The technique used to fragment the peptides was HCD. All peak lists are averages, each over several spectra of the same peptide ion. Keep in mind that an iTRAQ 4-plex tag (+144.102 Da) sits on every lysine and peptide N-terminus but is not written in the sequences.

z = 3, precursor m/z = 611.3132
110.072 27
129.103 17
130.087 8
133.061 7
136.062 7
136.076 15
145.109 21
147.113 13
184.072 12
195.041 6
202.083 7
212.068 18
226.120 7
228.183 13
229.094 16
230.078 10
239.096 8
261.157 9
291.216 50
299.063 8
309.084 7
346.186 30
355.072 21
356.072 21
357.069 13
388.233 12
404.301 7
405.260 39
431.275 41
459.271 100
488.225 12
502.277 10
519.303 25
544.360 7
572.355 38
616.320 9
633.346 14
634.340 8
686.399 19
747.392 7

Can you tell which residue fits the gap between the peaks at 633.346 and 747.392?
The gap is 114.046, which matches asparagine (N), residue mass 114.043.

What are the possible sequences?
SNLINNGNNNNNNK
Confidence: 0.99

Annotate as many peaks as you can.
145.109 whole tag, 229.094 internal NN, 291.216 y1, 346.186 b2, 388.233 y2-NH3, 405.260 y2, 431.275 a3, 459.271 b3, 502.277 y3-NH3, 519.303 y3, 544.360 a4, 572.355 b4, 616.320 y4-NH3, 633.346 y4, 634.340 y4 isotope, 686.399 b5, 747.392 y5

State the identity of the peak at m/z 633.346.
The ion y4 accounts for m/z 633.346: the last 4 residues (NNNK), charge 1+.